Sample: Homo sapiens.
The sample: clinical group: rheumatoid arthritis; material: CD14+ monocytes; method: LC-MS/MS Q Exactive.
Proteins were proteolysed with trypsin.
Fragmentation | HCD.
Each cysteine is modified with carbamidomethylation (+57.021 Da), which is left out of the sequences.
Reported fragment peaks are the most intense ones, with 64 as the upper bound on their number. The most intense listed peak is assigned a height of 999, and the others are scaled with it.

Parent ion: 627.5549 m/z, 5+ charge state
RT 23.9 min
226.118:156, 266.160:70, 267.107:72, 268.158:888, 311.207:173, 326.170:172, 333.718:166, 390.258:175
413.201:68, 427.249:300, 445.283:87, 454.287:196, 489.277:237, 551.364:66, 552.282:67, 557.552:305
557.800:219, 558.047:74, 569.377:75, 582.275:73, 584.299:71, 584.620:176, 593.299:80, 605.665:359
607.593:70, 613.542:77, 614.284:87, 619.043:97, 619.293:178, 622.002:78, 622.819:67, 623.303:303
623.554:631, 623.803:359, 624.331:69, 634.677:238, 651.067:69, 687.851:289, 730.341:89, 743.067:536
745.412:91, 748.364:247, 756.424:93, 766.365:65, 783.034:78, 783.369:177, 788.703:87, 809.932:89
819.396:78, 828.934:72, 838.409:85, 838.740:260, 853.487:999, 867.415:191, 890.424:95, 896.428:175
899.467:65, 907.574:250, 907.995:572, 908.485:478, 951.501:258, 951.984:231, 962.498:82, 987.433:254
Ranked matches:
  AGPIKAQKLPDLSPVENKEHKPGPIGKER (0.90)
Modified residues: none; Molecular formula: C139H233N41O41; Theoretical neutral mass: 3132.7408 Da; Mass error: -0.8 ppm; Backbone bonds with an ion: 9 of 28; From protein: Protein PRRC2C (PRRC2C, Q9Y520); Protein positions: 2093-2121; Protein's organism: Homo sapiens; Residues the ladder does not order: A1-P3, I4-L9, P10-L12, P14-V15, N17-K21, G23-I25, G26-R29
Peak labels:
b3	226.118
int(LPD)	326.170
int(PDLS)	413.201
y8²⁺	427.249
b9-H2O²⁺	445.283
b9²⁺	454.287
y4	489.277
y16³⁺	605.665
y17³⁺	634.677
y20³⁺	743.067
y13²⁺	745.412
y7	756.424
y14²⁺	809.932
y8	853.487
b9	907.574
y16²⁺	907.995
y17²⁺	951.501